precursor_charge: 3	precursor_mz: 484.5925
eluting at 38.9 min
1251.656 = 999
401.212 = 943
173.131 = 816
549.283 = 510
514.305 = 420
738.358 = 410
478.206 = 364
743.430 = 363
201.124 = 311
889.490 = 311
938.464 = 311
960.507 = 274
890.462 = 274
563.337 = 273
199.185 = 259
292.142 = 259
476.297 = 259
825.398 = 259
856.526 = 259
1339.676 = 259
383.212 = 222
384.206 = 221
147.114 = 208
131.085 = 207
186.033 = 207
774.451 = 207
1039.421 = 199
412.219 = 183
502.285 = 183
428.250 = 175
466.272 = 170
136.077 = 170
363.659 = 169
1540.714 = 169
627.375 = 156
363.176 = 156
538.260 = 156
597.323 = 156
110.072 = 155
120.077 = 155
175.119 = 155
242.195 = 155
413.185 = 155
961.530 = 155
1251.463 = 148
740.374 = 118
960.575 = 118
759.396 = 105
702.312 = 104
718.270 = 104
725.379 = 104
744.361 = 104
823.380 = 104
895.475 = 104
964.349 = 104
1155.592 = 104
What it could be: {"LSPGHADFILPER": "very high"}
Modifications: none
Calculated mass: 1450.7569 Da
Measured neutral mass: 1450.756 Da
Residues whose order the peaks leave open: L1-S2, P3-G4, P11-E12
Labelled peaks:
1251.656 = 999 y(11)
401.212 = 943 y(3)
173.131 = 816 a(2)
549.283 = 510 y(9)^2
514.305 = 420 y(4)
738.358 = 410 unassigned
478.206 = 364 int PGHAD
743.430 = 363 unassigned
201.124 = 311 b(2)
889.490 = 311 y(7)
938.464 = 311 b(9)
960.507 = 274 y(8)
890.462 = 274 unassigned
563.337 = 273 unassigned
199.185 = 259 unassigned
292.142 = 259 int PGH
476.297 = 259 unassigned
825.398 = 259 b(8)
856.526 = 259 unassigned
1339.676 = 259 unassigned
383.212 = 222 unassigned
384.206 = 221 unassigned
147.114 = 208 unassigned
131.085 = 207 unassigned
186.033 = 207 unassigned
774.451 = 207 y(6)
1039.421 = 199 unassigned
412.219 = 183 unassigned
502.285 = 183 unassigned
428.250 = 175 unassigned
466.272 = 170 unassigned
136.077 = 170 unassigned
363.659 = 169 unassigned
1540.714 = 169 unassigned
627.375 = 156 y(5)
363.176 = 156 int PGHA
538.260 = 156 unassigned
597.323 = 156 unassigned
110.072 = 155 H immonium
120.077 = 155 unassigned
175.119 = 155 y(1)
242.195 = 155 unassigned
413.185 = 155 unassigned
961.530 = 155 unassigned
1251.463 = 148 unassigned
740.374 = 118 unassigned
960.575 = 118 unassigned
759.396 = 105 unassigned
702.312 = 104 unassigned
718.270 = 104 unassigned
725.379 = 104 unassigned
744.361 = 104 unassigned
823.380 = 104 unassigned
895.475 = 104 unassigned
964.349 = 104 unassigned
1155.592 = 104 unassigned

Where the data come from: Species listed for the study: Pan troglodytes and Pongo pygmaeus. The sample: material: sperm cells. Protease: trypsin. Instrument used: Orbitrap Fusion.